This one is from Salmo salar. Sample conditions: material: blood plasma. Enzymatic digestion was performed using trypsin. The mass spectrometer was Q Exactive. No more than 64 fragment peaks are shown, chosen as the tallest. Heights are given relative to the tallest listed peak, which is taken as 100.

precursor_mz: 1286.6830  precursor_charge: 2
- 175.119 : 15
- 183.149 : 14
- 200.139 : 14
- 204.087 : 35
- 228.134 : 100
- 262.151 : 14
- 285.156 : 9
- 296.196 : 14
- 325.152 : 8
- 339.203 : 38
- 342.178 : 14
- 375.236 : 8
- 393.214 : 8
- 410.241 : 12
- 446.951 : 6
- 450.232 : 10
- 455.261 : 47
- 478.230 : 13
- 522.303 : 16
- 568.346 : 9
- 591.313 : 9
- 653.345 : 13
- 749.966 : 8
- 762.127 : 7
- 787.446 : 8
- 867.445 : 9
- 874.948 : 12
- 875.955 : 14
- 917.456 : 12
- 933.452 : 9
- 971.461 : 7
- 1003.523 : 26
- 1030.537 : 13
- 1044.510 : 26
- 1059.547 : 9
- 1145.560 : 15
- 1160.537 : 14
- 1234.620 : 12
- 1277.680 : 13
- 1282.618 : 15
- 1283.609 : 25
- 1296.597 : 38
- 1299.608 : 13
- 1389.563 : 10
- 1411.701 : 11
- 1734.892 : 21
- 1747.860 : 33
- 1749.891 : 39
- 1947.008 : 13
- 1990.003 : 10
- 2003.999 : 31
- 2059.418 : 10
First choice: INLNLGPTPIQIH[+15.9949]DLTYMFLSR (50%); INLNLGPTP[+15.9949]IQIHDLTYMFLSR (40%)
The fragments leave the site open.
Neutral mass: 2571.351 Da
Marked peaks for the first candidate: {"y1": 175.119, "a2": 200.139, "b2": 228.134, "y2": 262.151, "int NLG": 285.156, "int PIQ": 339.203, "int NLN": 342.178, "y3": 375.236, "b4": 455.261, "y4": 522.303, "b5": 568.346, "y5": 653.345, "y7": 917.456, "y8": 1030.537, "y18^2": 1059.547, "y9": 1145.560, "p-H2O^2": 1277.680, "y11": 1411.701, "y14": 1749.891}